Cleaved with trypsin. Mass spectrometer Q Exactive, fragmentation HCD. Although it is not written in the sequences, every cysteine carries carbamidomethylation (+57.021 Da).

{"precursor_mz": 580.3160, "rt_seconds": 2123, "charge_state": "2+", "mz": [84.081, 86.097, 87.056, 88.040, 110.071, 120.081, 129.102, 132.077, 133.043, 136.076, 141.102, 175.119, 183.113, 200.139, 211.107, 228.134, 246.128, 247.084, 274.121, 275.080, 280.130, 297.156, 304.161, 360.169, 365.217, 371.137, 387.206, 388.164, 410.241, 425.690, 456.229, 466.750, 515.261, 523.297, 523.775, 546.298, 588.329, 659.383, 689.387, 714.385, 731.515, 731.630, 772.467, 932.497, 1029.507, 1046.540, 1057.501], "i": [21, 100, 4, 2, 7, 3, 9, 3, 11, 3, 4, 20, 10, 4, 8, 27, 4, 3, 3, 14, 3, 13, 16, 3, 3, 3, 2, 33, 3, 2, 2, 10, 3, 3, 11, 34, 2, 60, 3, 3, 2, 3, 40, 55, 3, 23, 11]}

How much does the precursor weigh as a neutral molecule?
A neutral mass of 1158.617 Da follows from (m/z − 1.00728) × 2.

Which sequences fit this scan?
INCLLK[GG]ER - high

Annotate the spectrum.
86.097	imm L/I
87.056	imm N
133.043	imm C(cam)
175.119	y1
200.139	a2
211.107	b2-17
228.134	b2
246.128	int(CL-28)
247.084	int(NC-28)
274.121	int(CL)
275.080	int(NC)
304.161	y2
360.169	a3
371.137	b3-17
387.206	int(CLL)
388.164	b3
466.750	y6^2
515.261	y7-17^2
523.775	y7^2
546.298	y3
659.383	y4
772.467	y5
932.497	y6
1029.507	y7-17
1046.540	y7

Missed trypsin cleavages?
None.

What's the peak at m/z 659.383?
The ion y4 gives the peak at m/z 659.383; it corresponds to the last 4 residues (LKER), charge 1+.

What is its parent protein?
Maestro heat-like repeat-containing protein family member 1 (Mroh1, E0CZ22), residues 1076 to 1083.

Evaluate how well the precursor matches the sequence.
The expected m/z is 580.3162, making the error -0.4 ppm.